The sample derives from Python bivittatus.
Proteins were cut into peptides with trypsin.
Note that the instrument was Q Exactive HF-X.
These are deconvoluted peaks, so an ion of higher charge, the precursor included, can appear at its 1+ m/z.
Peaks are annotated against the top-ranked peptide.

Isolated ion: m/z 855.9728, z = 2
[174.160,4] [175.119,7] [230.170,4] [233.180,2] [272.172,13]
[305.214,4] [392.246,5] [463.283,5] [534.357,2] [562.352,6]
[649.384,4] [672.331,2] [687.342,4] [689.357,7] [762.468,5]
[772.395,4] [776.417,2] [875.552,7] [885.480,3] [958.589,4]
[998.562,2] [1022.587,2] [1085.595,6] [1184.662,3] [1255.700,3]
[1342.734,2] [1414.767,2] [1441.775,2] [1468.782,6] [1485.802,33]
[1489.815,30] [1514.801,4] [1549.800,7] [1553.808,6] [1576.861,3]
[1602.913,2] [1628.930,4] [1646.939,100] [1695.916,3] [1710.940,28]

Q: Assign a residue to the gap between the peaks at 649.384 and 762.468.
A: Between the peaks lies a gap of 113.084, matching leucine or isoleucine (L/I), for which the residue mass is 113.084.

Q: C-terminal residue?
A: Arginine, written R.

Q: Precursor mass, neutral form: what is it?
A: The m/z less the proton mass (1.00728), all multiplied by 2, is 1709.931 Da.

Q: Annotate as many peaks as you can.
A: y1 +R = 175.119, y7 = 689.357, b1 +[TMTpro]-S = 392.246, b2 +A = 463.283, b3 +V = 562.352, b4 +S = 649.384, b5 +L = 762.468, b6 +L = 875.552, b7 +M[Oxidation] = 1022.587, y7-17 = 672.331, y8-64 = 772.395, y9-64 = 885.480, y10-64 = 998.562, y11-64 = 1085.595, y12-64 = 1184.662, y13-64 = 1255.700, b7-64 = 958.589, a3 = 534.357, prec = 1710.940, whole tag = 305.214

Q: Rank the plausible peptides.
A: [TMTpro]-SAVSLLM[Oxidation]PSGTTAR
Posterior probability: 99%

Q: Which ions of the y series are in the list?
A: y1 and y7.

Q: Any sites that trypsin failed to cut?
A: Missed sites: 0.

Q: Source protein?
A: Ubiquinone biosynthesis monooxygenase COQ6, mitochondrial (COQ6, A0A9F2R3M0), residues 327 to 340.

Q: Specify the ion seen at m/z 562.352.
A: Ion b3 is the peak at m/z 562.352: the first 3 residues (SAV), charge 1+.